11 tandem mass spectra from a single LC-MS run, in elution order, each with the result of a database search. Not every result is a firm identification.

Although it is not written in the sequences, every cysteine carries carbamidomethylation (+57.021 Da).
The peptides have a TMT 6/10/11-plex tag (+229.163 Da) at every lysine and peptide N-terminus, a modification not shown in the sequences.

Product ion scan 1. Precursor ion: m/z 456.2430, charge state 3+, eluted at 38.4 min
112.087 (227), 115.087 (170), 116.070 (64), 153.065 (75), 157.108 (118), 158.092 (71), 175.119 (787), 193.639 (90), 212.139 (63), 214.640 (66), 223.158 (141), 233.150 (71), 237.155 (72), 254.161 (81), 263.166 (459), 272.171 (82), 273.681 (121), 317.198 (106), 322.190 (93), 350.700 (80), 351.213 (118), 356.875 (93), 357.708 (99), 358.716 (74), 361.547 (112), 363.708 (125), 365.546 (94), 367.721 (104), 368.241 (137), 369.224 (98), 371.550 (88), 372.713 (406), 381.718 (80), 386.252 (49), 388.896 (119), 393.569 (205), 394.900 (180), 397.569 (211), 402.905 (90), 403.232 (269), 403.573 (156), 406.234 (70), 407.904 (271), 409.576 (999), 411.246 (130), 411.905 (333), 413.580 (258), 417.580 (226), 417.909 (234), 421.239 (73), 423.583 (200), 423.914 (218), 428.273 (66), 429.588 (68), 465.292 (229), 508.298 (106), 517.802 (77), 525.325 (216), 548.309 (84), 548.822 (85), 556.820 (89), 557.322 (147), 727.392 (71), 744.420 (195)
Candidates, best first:
1) RSTST[+79.9663]PPRR: fairly confident
2) RSTS[+79.9663]TPPRR: doubtful
Interpreted peaks for the leading candidate:
y(1)+	175.12
y(3)+	428.27
y(3)++	214.64
y(4)+	525.33
y(4)++	263.17
b(1)++	193.64
b(2)++	237.16
y(1)-H2O+	157.11
y(1)-NH3+	158.09
y(3)-NH3+	411.25
y(4)-NH3+	508.30
b(3)-NH3+	557.32
b(4)-H2O++	322.19
b(5)-H3PO4+	744.42
b(5)-H3PO4++	372.71
b(6)-H3PO4++	421.24
precursor-H3PO4+++	423.58
int PPR	351.21
immonium R-NH3	112.09
precursor-H3PO4+++ isotope	423.91

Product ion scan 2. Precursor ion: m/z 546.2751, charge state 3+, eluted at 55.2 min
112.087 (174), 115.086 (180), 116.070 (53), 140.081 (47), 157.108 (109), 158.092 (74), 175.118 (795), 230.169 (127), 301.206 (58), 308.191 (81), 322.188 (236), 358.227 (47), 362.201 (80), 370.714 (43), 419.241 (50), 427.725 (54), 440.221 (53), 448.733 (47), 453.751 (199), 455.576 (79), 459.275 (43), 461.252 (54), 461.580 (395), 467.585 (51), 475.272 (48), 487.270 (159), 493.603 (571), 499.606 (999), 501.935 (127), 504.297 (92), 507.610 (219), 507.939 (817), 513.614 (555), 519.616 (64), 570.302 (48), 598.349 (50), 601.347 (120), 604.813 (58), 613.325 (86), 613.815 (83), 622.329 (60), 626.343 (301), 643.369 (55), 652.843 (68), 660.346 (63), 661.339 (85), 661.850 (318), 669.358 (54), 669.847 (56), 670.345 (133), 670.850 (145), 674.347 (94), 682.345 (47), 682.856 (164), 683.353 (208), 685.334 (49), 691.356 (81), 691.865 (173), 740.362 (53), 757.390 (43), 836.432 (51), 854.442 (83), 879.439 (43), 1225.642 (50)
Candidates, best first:
1) AGERPPS[+79.9663]ASGSRR: tentative
2) AGERPPSAS[+79.9663]GSRR: doubtful
3) AGERPPSASGS[+79.9663]RR: doubtful
Interpreted peaks for the leading candidate:
y(1)+	175.12
y(4)+	475.27
b(1)+	301.21
b(2)+	358.23
b(3)+	487.27
b(4)+	643.37
b(4)++	322.19
b(5)++	370.71
b(6)++	419.24
y(1)-H2O+	157.11
y(1)-NH3+	158.09
y(9)-H3PO4++	448.73
b(4)-NH3+	626.34
b(5)-NH3++	362.20
b(7)-H3PO4++	453.75
b(11)-H3PO4++	604.81
b(12)-H3PO4++	682.86
a(3)+	459.28
precursor-H3PO4+++	513.61
int GERP	440.22
immonium R-NH3	112.09
intact tag	230.17
b(12)-H3PO4++ isotope	683.35

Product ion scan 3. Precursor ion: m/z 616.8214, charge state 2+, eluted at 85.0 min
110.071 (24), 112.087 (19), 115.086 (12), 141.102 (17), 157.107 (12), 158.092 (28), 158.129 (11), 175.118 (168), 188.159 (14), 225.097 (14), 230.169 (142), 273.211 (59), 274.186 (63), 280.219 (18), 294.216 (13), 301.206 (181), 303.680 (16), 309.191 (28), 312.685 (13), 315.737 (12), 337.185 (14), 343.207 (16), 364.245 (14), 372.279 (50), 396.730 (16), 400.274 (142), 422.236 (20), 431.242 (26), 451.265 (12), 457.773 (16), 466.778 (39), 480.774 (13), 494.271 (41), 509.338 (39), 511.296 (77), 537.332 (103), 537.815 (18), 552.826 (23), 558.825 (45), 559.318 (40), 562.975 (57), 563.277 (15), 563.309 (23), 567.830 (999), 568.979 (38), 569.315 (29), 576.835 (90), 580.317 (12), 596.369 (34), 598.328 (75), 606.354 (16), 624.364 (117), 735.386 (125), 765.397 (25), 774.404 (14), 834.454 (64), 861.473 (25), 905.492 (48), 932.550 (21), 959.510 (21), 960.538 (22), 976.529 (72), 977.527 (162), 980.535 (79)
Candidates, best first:
1) AVHSPAS[+79.9663]VR: confident
Interpreted peaks:
y(1)+	175.12
y(2)+	274.19
b(1)+	301.21
b(2)+	400.27
b(3)+	537.33
b(4)+	624.36
b(4)++	312.69
b(6)++	396.73
y(1)-H2O+	157.11
y(1)-NH3+	158.09
y(3)-H3PO4+	343.21
y(5)-H3PO4+	511.30
y(6)-H3PO4+	598.33
y(7)-H3PO4+	735.39
y(8)-H3PO4+	834.45
b(4)-H2O+	606.35
b(4)-H2O++	303.68
b(7)-H3PO4+	861.47
b(7)-H3PO4++	431.24
b(8)-H3PO4+	960.54
b(8)-H3PO4++	480.77
a(1)+	273.21
a(2)+	372.28
a(3)+	509.34
a(4)+	596.37
precursor-H3PO4++	567.83
int HS	225.10
immonium H	110.07
immonium R-NH3	112.09
intact tag	230.17

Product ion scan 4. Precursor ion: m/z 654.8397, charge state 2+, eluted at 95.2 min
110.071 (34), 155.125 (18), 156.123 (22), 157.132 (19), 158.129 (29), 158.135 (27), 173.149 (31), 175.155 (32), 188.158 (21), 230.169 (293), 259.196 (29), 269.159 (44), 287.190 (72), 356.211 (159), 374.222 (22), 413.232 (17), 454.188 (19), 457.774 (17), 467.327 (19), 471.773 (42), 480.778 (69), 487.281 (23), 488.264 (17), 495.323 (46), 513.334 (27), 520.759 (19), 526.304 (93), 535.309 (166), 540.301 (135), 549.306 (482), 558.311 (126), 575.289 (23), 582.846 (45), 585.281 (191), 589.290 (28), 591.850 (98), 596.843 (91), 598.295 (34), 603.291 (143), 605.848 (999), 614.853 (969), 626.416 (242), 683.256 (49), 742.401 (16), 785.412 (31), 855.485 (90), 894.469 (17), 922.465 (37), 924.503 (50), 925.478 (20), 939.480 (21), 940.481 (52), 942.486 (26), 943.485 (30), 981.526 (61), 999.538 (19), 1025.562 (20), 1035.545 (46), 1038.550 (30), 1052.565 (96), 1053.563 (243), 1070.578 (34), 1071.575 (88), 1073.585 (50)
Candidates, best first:
1) GS[+79.9663]GGDKHL: confident
Interpreted peaks:
y(2)+	269.16
y(3)+	626.42
y(6)+	855.49
b(1)+	287.19
b(2)+	454.19
b(5)+	683.26
b(6)++	520.76
b(7)++	589.29
y(7)-H3PO4+	924.50
b(2)-H3PO4+	356.21
b(3)-H3PO4+	413.23
b(5)-H3PO4+	585.28
b(6)-H3PO4++	471.77
b(7)-H3PO4++	540.30
a(1)+	259.20
precursor-H3PO4++	605.85
immonium H	110.07
intact tag	230.17

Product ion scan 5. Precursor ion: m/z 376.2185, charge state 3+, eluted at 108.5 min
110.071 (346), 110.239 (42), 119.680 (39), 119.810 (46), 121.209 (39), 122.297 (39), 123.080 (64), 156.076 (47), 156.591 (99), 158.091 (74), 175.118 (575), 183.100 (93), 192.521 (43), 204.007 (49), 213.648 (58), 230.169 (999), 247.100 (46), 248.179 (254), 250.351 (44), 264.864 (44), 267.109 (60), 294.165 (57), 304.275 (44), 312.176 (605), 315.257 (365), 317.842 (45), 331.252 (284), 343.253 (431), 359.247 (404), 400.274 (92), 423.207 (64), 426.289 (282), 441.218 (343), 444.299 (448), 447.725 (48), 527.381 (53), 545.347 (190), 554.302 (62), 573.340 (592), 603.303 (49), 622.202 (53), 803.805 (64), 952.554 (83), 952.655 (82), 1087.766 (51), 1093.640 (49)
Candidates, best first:
1) ITELEHR: confident
Interpreted peaks:
y(1)+	175.12
y(2)+	312.18
y(2)++	156.59
y(3)+	441.22
y(4)+	554.30
b(1)+	343.25
b(2)+	444.30
b(3)+	573.34
y(1)-NH3+	158.09
y(2)-H2O+	294.17
y(3)-H2O+	423.21
b(2)-H2O+	426.29
a(1)+	315.26
a(3)+	545.35
int EH	267.11
immonium H	110.07
intact tag	230.17

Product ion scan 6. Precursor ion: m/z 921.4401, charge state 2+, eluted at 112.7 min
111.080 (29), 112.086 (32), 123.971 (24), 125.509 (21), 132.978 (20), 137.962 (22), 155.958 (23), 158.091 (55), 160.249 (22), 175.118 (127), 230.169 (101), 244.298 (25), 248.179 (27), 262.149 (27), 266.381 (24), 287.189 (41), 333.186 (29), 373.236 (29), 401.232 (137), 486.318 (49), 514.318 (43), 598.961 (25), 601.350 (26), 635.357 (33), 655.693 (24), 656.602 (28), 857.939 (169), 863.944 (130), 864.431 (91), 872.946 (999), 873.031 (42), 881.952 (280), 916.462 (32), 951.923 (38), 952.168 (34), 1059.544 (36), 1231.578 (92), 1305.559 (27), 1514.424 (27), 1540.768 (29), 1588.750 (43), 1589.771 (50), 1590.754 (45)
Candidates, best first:
1) GNISNSGGAAGGS[+79.9663]GLASR: fairly confident
Interpreted peaks:
y(1)+	175.12
y(2)+	262.15
y(3)+	333.19
b(1)+	287.19
b(2)+	401.23
b(3)+	514.32
b(4)+	601.35
b(8)+	916.46
y(1)-NH3+	158.09
a(2)+	373.24
a(3)+	486.32
immonium R-NH3	112.09
intact tag	230.17

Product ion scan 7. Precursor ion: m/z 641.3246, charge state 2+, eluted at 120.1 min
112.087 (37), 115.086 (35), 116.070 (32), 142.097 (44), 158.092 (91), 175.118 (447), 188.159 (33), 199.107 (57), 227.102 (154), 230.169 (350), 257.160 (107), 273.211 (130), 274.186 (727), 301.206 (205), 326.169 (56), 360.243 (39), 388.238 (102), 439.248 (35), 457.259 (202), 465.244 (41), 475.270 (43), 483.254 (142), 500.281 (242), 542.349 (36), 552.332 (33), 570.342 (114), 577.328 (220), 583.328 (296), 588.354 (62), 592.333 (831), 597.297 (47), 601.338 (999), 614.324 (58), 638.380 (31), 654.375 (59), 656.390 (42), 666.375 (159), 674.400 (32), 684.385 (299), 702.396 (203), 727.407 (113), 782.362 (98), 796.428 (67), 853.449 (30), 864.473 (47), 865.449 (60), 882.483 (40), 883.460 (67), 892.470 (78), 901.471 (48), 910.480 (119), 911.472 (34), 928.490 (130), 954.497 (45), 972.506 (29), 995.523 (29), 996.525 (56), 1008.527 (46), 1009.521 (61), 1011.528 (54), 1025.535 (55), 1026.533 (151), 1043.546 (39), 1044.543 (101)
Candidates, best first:
1) ASS[+79.9663]LNPEVR: confident
Interpreted peaks:
y(1)+	175.12
y(2)+	274.19
y(4)+	500.28
y(5)+	614.32
y(6)+	727.41
b(1)+	301.21
b(2)+	388.24
b(5)+	782.36
y(1)-NH3+	158.09
y(2)-NH3+	257.16
y(4)-NH3+	483.25
y(5)-NH3+	597.30
y(7)-H3PO4+	796.43
y(8)-H3PO4+	883.46
b(3)-H3PO4+	457.26
b(4)-H3PO4+	570.34
b(5)-H3PO4+	684.39
b(7)-H3PO4+	910.48
a(1)+	273.21
a(2)+	360.24
precursor-H3PO4++	592.33
int PE-CO	199.11
int PE	227.10
int PEV	326.17
immonium R-NH3	112.09
intact tag	230.17

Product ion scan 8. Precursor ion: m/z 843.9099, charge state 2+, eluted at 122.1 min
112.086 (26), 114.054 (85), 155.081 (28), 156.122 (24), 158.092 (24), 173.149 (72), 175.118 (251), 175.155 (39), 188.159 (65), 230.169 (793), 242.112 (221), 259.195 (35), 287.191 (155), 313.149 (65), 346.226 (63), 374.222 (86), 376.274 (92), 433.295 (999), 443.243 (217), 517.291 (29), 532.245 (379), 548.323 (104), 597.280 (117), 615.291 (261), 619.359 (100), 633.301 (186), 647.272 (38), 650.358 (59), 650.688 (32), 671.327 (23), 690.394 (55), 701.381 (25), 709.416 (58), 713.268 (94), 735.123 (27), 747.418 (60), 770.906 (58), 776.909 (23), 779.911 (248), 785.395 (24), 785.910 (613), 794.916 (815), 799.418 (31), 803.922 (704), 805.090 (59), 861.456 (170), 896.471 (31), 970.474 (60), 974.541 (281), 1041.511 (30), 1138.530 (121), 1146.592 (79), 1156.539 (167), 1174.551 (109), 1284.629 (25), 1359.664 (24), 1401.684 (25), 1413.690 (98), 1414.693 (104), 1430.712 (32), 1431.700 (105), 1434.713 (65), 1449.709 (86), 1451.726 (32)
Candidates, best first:
1) GSS[+79.9663]GDLGGGAADGK: confident
Interpreted peaks:
y(1)+	376.27
y(2)+	433.30
y(3)+	548.32
y(4)+	619.36
y(5)+	690.39
y(6)+	747.42
y(8)+	861.46
y(9)+	974.54
y(11)+	1146.59
b(1)+	287.19
b(2)+	374.22
b(5)+	713.27
b(3)-H3PO4+	443.24
b(5)-H3PO4+	615.29
b(7)-H3PO4+	785.40
b(10)-H3PO4+	970.47
b(11)-H3PO4+	1041.51
b(12)-H3PO4+	1156.54
a(1)+	259.20
a(2)+	346.23
precursor-H3PO4++	794.92
intact tag	230.17

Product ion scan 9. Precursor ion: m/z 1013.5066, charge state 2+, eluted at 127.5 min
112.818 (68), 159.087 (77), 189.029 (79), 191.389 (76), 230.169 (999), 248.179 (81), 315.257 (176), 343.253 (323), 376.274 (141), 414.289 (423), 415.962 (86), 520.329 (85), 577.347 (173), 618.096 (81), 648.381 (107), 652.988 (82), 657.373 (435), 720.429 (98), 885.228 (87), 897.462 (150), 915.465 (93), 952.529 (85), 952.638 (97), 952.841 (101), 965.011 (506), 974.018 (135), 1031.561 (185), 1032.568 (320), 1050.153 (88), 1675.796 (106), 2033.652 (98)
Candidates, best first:
1) IAAGDGNS[+79.9663]PSGAAAGGSK: fairly confident
Interpreted peaks:
y(1)+	376.27
y(3)+	520.33
y(4)+	577.35
y(5)+	648.38
y(10)+	1031.56
b(1)+	343.25
b(2)+	414.29
b(5)+	657.37
b(8)-H3PO4+	897.46
a(1)+	315.26
intact tag	230.17

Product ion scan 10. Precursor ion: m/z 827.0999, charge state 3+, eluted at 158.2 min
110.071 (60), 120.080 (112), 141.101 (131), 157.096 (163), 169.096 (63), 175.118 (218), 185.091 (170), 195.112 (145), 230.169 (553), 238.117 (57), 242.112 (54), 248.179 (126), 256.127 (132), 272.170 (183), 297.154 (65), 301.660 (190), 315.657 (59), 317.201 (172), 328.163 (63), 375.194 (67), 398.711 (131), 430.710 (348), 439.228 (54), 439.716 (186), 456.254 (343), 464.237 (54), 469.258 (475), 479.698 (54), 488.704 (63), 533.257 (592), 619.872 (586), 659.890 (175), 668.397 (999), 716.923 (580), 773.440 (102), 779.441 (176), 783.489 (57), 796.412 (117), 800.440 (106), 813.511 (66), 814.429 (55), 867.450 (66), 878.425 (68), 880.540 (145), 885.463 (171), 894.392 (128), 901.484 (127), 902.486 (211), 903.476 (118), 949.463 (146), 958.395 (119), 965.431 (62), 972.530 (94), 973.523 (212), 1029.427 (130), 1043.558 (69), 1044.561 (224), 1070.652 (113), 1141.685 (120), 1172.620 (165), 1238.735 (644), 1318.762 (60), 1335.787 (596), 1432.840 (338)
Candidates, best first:
1) SM[+15.9949]S[+79.9663]PFTAPPPAGTVKPPSR: confident
Interpreted peaks:
y(1)+	175.12
y(4)+	456.25
y(5)+	813.51
y(8)+	1070.65
y(9)+	1141.69
y(10)+	1238.74
y(10)++	619.87
y(11)+	1335.79
y(11)++	668.40
y(12)+	1432.84
y(12)++	716.92
b(1)+	317.20
b(2)+	464.24
y(4)-NH3+	439.23
y(11)-NH3+	1318.76
y(11)-NH3++	659.89
b(3)-H3PO4+	533.26
b(6)-H3PO4+	878.43
b(6)-H2O+	958.40
b(7)-H3PO4+	949.46
b(7)-H2O+	1029.43
int AP-CO	141.10
int PS-CO	157.10
int AP	169.10
int PS	185.09
int PP	195.11
int PAGTVK	783.49
immonium F	120.08
intact tag	230.17

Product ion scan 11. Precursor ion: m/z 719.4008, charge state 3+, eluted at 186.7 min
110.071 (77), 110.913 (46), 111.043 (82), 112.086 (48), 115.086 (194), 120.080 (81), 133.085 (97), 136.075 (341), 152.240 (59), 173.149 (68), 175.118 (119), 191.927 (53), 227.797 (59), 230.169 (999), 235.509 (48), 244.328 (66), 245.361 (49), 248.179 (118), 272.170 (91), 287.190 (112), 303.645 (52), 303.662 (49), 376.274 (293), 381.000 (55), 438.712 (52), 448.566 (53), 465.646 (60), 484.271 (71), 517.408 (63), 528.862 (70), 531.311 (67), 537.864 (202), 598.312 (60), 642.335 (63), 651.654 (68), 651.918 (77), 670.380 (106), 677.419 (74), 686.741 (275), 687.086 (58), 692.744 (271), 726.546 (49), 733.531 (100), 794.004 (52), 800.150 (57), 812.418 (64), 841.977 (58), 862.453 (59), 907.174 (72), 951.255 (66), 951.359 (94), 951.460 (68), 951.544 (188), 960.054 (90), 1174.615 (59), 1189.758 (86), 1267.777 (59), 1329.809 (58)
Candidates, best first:
1) GQS[+79.9663]SANLDELVKK: leaning
2) GQSS[+79.9663]ANLDELVKK: doubtful
Interpreted peaks for the leading candidate:
y(1)+	376.27
y(2)+	733.53
y(5)++	537.86
y(6)+	1189.76
y(7)++	651.92
b(1)+	287.19
y(5)-H2O++	528.86
b(3)-H3PO4+	484.27
b(5)-H3PO4+	642.34
b(12)-H3PO4++	841.98
precursor-H3PO4+++	686.74
intact tag	230.17

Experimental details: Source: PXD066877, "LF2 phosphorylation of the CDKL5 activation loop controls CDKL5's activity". Source species: Chlamydomonas reinhardtii. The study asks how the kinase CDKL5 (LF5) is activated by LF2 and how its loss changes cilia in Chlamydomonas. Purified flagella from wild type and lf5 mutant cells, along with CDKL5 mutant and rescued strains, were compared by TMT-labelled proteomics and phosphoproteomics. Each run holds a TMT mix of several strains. The protease used was trypsin. Fragmentation | HCD.